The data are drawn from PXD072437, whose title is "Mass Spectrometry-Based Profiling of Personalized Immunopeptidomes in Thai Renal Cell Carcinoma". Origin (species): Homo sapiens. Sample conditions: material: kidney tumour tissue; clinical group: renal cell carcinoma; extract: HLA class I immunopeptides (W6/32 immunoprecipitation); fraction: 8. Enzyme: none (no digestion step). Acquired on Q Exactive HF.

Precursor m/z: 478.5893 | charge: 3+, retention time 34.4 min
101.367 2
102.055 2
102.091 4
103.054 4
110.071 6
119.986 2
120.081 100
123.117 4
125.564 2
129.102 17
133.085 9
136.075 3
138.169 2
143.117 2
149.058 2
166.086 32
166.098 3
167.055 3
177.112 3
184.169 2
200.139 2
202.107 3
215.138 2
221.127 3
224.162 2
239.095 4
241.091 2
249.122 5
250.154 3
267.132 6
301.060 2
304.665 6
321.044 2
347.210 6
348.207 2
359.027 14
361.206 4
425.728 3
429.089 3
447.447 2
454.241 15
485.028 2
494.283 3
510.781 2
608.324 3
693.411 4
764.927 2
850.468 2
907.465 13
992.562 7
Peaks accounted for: {"166.086": "y1 +F", "267.132": "y2 +T", "494.283": "b4", "608.324": "b5 +N", "304.665": "b5 2+", "361.206": "b6 2+ +I", "425.728": "b7 2+ +E", "907.465": "b8 +G", "454.241": "b8 2+", "510.781": "b9 2+ +I", "249.122": "y2-H2O", "102.055": "imm. E", "110.071": "imm. H", "120.081": "imm. F"}
Best candidate: ISRHNIEGIFTF, firm
Precursor mass error: -0.2 ppm
Explained intensity: 60%
Bonds covered: 8 of 11
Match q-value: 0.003
Species: Homo sapiens
Measured neutral mass: 1432.746 Da